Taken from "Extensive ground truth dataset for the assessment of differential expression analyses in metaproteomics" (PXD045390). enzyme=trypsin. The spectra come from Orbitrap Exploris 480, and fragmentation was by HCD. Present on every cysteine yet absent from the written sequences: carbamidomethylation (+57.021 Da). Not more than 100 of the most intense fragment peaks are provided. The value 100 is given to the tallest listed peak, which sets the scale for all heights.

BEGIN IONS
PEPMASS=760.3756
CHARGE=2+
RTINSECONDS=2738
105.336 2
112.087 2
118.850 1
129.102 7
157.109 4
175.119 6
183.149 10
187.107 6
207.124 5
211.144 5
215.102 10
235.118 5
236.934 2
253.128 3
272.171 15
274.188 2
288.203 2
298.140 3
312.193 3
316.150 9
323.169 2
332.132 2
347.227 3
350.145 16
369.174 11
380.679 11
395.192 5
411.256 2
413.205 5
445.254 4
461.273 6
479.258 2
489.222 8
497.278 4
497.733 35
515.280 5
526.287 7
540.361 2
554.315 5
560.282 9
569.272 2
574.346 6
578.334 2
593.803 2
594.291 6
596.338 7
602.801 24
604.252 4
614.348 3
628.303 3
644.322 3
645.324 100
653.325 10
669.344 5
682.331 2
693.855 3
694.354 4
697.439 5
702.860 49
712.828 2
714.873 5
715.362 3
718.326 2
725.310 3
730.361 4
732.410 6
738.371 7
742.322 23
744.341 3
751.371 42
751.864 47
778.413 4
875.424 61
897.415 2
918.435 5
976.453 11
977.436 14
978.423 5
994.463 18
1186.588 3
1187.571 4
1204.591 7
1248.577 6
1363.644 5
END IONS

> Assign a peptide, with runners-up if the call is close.
DVTPIPHN[Deamidated]GCRPR (almost certain)

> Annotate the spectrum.
112.087: imm(R-17), 157.109: y1-18, 175.119: y1, 183.149: int PI-28, 187.107: a2, 207.124: int PH-28, 211.144: int PI, 215.102: b2, 235.118: int PH, 272.171: y2, 298.140: b3-18, 312.193: int TPI, 316.150: b3, 350.145: int PHN[Deamidated], 380.679: y6^2, 395.192: b4-18, 413.205: b4, 445.254: int PIPH, 489.222: y8-17^2, 497.733: y8^2, 526.287: b5, 560.282: int PIPHN[Deamidated], 594.291: y10-17^2, 602.801: y10^2, 628.303: y5-17, 644.322: y11-18^2, 645.324: y5, 653.325: y11^2, 693.855: y12-18^2, 694.354: y12-17^2, 702.860: y12^2, 751.371: parent-18^2, 751.864: parent-17^2, 875.424: b8, 897.415: y7, 977.436: y8-17, 994.463: y8, 1187.571: y10-17, 1204.591: y10, 1248.577: b11